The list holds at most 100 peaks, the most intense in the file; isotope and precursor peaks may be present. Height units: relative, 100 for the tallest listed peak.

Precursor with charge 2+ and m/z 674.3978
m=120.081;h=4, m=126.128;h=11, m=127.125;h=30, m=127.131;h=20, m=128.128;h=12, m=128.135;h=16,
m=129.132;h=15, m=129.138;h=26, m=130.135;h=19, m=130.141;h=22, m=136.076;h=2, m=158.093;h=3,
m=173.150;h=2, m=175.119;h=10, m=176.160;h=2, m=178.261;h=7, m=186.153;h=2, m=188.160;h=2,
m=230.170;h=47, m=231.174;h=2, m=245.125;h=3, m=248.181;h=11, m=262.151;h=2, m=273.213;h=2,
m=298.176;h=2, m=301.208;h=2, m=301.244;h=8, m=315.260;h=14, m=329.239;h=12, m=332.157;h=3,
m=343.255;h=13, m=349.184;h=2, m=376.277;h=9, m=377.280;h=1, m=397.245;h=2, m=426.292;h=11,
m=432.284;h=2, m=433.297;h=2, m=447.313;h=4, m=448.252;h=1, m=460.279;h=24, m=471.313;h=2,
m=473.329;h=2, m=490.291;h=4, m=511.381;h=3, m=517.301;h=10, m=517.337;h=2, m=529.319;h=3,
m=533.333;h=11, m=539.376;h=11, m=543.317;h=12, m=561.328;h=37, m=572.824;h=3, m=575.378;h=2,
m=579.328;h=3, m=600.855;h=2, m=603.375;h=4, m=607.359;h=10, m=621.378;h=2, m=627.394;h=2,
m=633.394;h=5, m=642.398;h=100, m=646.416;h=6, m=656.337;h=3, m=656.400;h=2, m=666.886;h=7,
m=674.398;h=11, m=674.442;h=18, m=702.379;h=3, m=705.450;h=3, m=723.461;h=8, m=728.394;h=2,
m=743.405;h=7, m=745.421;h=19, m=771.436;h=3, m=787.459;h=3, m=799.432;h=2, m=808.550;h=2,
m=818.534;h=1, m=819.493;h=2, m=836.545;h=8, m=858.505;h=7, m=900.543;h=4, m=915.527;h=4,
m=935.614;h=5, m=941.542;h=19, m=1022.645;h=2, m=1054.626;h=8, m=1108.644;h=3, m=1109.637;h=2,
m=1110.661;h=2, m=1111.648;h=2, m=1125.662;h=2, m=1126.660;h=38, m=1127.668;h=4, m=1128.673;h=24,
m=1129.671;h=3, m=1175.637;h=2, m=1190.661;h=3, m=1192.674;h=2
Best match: [+229.1629]-LM[+15.9949]LPSLVSSR - 0.99
PTMs: a TMT 6/10/11-plex tag on the N-terminus and oxidation on M2; Calculated mass: 1346.7795 Da; Precursor mass error: +1.2 ppm; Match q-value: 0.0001
Fragment ions:
- tag reporter, 126.13
- tag reporter, 127.13
- tag reporter, 127.13
- tag reporter, 128.13
- tag reporter, 128.14
- tag reporter, 129.13
- tag reporter, 129.14
- tag reporter, 130.14
- tag reporter, 130.14
- y1-NH3, 158.09
- y1, 175.12
- tag ion, 230.17
- tag ion isotope, 231.17
- y2-NH3, 245.13
- y2, 262.15
- LPS internal, 298.18
- a1, 315.26
- y3-NH3, 332.16
- b1, 343.26
- y3, 349.18
- PSLV internal, 397.25
- b2-CH4SO, 426.29
- y4, 448.25
- b2, 490.29
- b3-CH4SO, 539.38
- a3, 575.38
- b3, 603.38
- p-CH4SO^2+, 642.40
- p^2+, 674.40
- b5-CH4SO, 723.46
- y7-NH3, 728.39
- y7, 745.42
- b5, 787.46
- b6-CH4SO, 836.55
- y8, 858.51
- b6, 900.54
- b7-CH4SO, 935.61
- y9-CH4SO, 941.54
- b8-CH4SO, 1022.65

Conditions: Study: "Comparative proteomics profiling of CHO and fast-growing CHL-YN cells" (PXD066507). Species sampled: Cricetulus griseus. The peptides result from digestion with trypsin. Instrument = Orbitrap Fusion Lumos; fragmentation = HCD.